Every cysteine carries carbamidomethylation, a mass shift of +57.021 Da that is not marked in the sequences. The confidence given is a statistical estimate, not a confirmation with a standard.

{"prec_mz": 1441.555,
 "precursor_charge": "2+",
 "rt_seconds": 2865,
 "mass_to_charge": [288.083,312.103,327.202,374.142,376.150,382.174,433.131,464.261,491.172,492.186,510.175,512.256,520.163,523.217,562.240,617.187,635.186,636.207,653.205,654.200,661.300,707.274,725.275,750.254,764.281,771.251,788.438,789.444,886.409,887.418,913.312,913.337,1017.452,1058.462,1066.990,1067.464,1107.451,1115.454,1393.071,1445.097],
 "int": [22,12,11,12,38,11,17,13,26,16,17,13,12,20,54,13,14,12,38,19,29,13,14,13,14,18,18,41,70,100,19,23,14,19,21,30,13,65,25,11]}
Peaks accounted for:
ion	m/z
y4+	562.240
y5+	661.300
y7+	886.409
y8+	1017.452
y18++	1115.454
b3+	288.083
b6+	653.205
b7+	750.254
b8+	913.312
y3-H3PO4+	327.202
y4-H3PO4+	464.261
y7-H3PO4+	788.438
b5-H2O+	520.163
b6-H2O+	635.186
int YDP	376.150
int DPYD	491.172
int PYDF	523.217
int PYDFSD	725.275
Putative peptide: DGDSYDPYDFSDTEEEMPQVHT[Phospho]PK
Confidence: 0.90
Other contenders: none found
Formula: C120H169N28O51PS | Calculated mass: 2881.0950 Da | Matched intensity: 51% | Backbone bonds with an ion: 8 of 23 | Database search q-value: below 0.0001 | Measured neutral mass: 2881.095 Da

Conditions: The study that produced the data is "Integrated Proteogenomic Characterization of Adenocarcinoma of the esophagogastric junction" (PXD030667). The sample analysed here came from Homo sapiens. enzyme=trypsin. Instrument = autoflex.